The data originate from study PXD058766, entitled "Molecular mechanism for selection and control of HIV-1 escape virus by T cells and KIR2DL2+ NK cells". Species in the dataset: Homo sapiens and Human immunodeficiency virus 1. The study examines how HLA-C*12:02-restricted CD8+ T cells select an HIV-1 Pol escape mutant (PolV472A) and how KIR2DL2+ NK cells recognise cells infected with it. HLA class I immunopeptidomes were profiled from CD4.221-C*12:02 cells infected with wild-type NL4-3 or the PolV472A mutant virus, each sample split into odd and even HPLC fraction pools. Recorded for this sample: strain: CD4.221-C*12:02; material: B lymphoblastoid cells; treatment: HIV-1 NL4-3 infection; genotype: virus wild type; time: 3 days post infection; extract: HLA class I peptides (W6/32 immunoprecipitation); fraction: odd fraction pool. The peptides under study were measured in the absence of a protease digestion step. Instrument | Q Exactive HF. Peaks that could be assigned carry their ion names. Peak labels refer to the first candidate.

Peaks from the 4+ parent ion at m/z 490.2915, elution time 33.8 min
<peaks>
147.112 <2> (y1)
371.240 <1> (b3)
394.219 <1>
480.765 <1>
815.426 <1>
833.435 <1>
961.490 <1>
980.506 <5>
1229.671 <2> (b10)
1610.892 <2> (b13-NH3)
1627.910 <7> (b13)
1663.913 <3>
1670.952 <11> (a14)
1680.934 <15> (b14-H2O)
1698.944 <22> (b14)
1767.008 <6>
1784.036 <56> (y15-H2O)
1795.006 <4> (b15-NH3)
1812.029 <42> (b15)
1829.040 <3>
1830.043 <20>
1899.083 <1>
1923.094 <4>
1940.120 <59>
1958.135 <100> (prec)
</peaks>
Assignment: RTLLQARNFERNKAIK - strong
Theoretical neutral mass: 1957.1334 Da; Precursor mass error: +1.8 ppm; Backbone bonds with an ion: 5 of 15; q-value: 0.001